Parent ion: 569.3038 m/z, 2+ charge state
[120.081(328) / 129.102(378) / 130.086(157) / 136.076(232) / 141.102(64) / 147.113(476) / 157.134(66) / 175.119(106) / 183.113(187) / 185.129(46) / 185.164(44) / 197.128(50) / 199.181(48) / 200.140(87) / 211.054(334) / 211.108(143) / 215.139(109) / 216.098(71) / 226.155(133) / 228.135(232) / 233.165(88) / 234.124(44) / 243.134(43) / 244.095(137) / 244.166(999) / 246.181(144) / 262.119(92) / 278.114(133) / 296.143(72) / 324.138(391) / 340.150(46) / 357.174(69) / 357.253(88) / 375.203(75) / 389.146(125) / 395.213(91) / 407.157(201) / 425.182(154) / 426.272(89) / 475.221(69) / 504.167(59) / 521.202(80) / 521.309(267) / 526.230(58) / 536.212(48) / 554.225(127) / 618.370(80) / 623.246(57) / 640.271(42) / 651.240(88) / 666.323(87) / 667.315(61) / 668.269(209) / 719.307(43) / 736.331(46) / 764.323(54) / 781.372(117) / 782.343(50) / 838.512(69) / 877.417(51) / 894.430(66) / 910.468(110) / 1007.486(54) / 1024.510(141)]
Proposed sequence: INEYNFIPK
Estimated probability: 99%
Lower-ranked matches: none
Modified residues: none | Molecular formula: C54H80N12O15 | Precursor error: +5.7 ppm | Bonds covered: 6 of 8 | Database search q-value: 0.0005 | Species: Bombyx mori | Observed mass: 1136.593 Da | Stretches of unproven order: Y4-F6
Interpreted peaks: {"y1": 147.11, "y2": 244.17, "y3": 357.25, "y7": 910.47, "y8": 1024.51, "b2": 228.14, "b3": 357.17, "b7": 894.43, "y1-H2O": 129.10, "y1-NH3": 130.09, "y2-H2O": 226.16, "y8-NH3": 1007.49, "b2-NH3": 211.11, "b3-NH3": 340.15, "b6-NH3": 764.32, "b7-NH3": 877.42, "a2": 200.14, "int(NE-CO)": 216.10, "int(NF-CO)": 234.12, "int(NE)": 244.10, "int(NF)": 262.12, "int(YN)": 278.11, "int(NFI)": 375.20, "int(NEY-H2O)": 389.15, "int(NEY)": 407.16, "int(YNF)": 425.18, "int(NEYN)": 521.20, "int(EYNF)": 554.23, "imm. F": 120.08, "imm. Y": 136.08}

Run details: organism=Bombyx mori. Experimental condition: material: whole animal; time: egg, freshly laid (white); stage: egg. Digested with trypsin. The spectra come from Orbitrap Exploris 480, and fragmentation was by HCD.